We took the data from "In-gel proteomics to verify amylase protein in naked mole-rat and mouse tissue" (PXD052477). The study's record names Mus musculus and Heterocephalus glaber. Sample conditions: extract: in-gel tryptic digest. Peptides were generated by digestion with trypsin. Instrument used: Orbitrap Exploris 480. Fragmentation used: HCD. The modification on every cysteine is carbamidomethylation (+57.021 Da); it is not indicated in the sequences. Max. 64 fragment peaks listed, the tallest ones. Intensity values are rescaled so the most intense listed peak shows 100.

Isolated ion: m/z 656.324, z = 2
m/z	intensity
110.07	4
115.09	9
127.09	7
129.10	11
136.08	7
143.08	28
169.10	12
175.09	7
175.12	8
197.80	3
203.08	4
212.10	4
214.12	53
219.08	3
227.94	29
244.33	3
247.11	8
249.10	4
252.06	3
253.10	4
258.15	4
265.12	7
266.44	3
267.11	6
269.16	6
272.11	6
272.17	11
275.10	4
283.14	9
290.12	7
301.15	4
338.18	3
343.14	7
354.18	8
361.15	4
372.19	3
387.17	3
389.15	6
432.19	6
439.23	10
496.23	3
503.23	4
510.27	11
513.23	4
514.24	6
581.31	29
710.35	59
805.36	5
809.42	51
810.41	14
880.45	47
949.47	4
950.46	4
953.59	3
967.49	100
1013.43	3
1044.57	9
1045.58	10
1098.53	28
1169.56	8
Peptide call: AAAMSAVEAATYR (0.99)
Modified residues: none; Chemical formula: C55H90N16O19S; Share of listed intensity explained: 71%; Bonds covered: 11 of 12; Observed mass: 1310.633 Da; Stretches of unproven order: none
Fragment assignments: 175.12: y_1; 338.18: y_2; 439.23: y_3; 510.27: y_4; 581.31: y_5; 710.35: y_6; 809.42: y_7; 880.45: y_8; 967.49: y_9; 1098.53: y_10; 1169.56: y_11; 143.08: b_2; 214.12: b_3; 432.19: b_5; 503.23: b_6; 949.47: y_9-H2O; 950.46: y_9-NH3; 115.09: a_2; 175.09: internal AM-CO; 203.08: internal AM; 219.08: internal MS; 247.11: internal TY-H2O; 258.15: internal SAV; 265.12: internal TY; 272.11: internal AMS-H2O; 290.12: internal AMS; 361.15: internal AAMS; 136.08: immonium Y